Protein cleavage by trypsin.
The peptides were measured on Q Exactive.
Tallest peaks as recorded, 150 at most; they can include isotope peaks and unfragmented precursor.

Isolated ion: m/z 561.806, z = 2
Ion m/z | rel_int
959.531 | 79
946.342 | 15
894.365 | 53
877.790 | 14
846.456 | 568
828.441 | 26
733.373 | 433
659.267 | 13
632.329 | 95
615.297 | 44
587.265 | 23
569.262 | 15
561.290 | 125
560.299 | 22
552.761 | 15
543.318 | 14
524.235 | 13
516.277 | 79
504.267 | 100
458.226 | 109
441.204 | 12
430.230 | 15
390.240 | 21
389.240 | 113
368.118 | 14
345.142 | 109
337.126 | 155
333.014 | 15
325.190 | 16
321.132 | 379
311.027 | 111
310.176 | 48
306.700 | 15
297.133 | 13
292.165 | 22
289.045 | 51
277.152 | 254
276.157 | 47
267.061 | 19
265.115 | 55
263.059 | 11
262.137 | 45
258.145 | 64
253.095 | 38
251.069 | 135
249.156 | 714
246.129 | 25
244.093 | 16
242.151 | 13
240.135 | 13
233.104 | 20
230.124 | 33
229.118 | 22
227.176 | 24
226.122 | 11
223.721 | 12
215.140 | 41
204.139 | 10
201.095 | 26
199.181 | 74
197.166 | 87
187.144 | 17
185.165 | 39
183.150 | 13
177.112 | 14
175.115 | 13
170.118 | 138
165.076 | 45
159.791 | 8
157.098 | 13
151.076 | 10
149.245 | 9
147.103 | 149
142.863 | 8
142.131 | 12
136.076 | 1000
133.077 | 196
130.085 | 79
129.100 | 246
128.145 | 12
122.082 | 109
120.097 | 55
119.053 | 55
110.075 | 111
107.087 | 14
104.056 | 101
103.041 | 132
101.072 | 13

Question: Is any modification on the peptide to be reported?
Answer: None.

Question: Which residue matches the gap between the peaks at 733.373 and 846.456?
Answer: Subtraction gives 113.083, which matches the residue mass of leucine or isoleucine (L/I) (113.084).

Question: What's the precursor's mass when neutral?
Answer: 1121.597 Da, obtained as 2 × (m/z − 1.00728).

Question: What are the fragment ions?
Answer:
276.157 → y2
389.240 → y3
504.267 → y4
632.329 → y5
733.373 → y6
846.456 → y7
959.531 → y8
277.152 → b2
130.085 → y1-NH3
258.145 → y2-H2O
615.297 → y5-NH3
828.441 → y7-H2O
249.156 → a2
187.144 → int. IT-CO
199.181 → int. LI-CO
215.140 → int. IT
227.176 → int. LI
229.118 → int. DL
244.093 → int. QD
345.142 → int. TQD
458.226 → int. ITQD
101.072 → imm. Q
136.076 → imm. Y
390.240 → y3 M+1

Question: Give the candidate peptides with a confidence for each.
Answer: YLITQDLEK [0.99]

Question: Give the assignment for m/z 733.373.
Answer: The peak at m/z 733.373 is the ion y6, which here means the last 6 residues (TQDLEK), charge 1+.

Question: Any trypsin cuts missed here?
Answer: It has none.

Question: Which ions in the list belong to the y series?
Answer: y2, y3, y4, y5, y6, y7 and y8.

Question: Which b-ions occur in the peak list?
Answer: b2.